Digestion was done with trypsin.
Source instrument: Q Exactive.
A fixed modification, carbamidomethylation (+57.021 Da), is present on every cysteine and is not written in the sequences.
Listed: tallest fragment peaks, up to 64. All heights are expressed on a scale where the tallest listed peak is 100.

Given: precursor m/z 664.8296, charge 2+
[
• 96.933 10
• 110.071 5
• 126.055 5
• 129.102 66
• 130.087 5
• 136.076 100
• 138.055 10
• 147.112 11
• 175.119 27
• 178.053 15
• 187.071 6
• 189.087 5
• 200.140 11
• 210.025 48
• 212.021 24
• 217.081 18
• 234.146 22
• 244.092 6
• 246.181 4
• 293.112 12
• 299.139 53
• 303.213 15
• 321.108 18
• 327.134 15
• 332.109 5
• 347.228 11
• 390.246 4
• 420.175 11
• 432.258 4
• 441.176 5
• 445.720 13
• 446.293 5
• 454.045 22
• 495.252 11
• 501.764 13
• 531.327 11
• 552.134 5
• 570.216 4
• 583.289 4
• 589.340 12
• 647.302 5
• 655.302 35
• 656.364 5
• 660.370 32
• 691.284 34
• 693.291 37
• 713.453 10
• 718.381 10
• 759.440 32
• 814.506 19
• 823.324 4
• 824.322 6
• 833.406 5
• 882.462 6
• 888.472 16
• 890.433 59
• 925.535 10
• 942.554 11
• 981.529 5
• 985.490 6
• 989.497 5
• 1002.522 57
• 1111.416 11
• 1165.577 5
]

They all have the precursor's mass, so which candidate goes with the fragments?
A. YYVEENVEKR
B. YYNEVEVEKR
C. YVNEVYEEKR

B, sequence YYNEVEVEKR. Matched b and y ions by option: 9 for A, 14 for B and 5 for C.

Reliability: 99%
Ions assigned:
175.12  y1 +R
303.21  y2 +K
432.26  y3 +E
531.33  y4 +V
660.37  y5 +E
759.44  y6 +V
888.47  y7 +E
1002.52  y8 +N
501.76  y8++
1165.58  y9 +Y
583.29  y9++
327.13  b2 +YY
441.18  b3 +N
570.22  b4 +E
985.49  y8-NH3
299.14  a2
136.08  immonium Y
Likely co-fragmented peptide: DAAKQTGPIVISK [z=2] - y1 147.11, b2 187.07, y2 234.15, y3 347.23, y7 713.45, y8 814.51, b9 882.46, b10 981.53